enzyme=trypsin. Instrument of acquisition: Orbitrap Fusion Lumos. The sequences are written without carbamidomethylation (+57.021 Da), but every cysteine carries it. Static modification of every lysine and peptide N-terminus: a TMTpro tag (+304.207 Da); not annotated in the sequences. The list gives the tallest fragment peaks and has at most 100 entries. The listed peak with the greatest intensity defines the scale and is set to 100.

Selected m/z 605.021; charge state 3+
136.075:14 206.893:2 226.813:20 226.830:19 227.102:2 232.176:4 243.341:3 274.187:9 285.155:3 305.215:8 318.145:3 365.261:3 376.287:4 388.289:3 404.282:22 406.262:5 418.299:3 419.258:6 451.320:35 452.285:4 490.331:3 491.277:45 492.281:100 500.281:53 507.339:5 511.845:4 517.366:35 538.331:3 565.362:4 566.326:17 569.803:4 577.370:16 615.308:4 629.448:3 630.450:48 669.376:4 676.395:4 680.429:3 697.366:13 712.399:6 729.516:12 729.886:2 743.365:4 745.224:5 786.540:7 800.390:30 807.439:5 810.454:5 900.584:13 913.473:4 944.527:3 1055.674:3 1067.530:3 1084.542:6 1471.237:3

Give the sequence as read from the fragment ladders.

The precursor's neutral mass is 1812.041 Da, given m/z 605.021 and charge 3+.

y series, C-terminal end first, starting from the mass of water plus a proton (19.018):
y2 274.187: +255.169 = a mass that would fit R + V
y4 500.281: +226.094 = a mass that would fit E + P
y5 615.308: +115.027 = D
y6 743.365: +128.057 = Q
y7 800.390: +57.025 = G
y8 913.473: +113.083 = L/I
y10 1084.542: +171.069 = a mass that would fit G + N
From: last y ion; to: whole peptide (MH+); difference: 728.51 = residues not identified by this step

b-ion series, N-terminus onward, starting at 1.007 (a proton):
b1 404.282: +403.275 = V with the terminal +304.21
b2 517.366: +113.084 = L/I
b3 630.450: +113.084 = L/I
b4 729.516: +99.066 = V
b5 786.540: +57.024 = G
b6 900.584: +114.044 = N

So far the sequence reads VLLVGNLGQD{226.094}{255.169}, with masses in place of the unread parts. Read L as L or I.

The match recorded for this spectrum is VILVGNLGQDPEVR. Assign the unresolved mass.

PE accounts for the 226.094 gap (calc. 226.095).
VR accounts for the 255.169 gap (calc. 255.170).
Whole peptide: calculated 1812.043 Da, measured 1812.041.

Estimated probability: 99%
Peak labels: 274.187: y2; 285.155: int. GNL; 305.215: intact tag; 376.287: a1; 404.282: b1; 500.281: y4; 517.366: b2; 615.308: y5; 630.450: b3; 729.516: b4; 743.365: y6; 786.540: b5; 800.390: y7; 900.584: b6; 913.473: y8; 1084.542: y10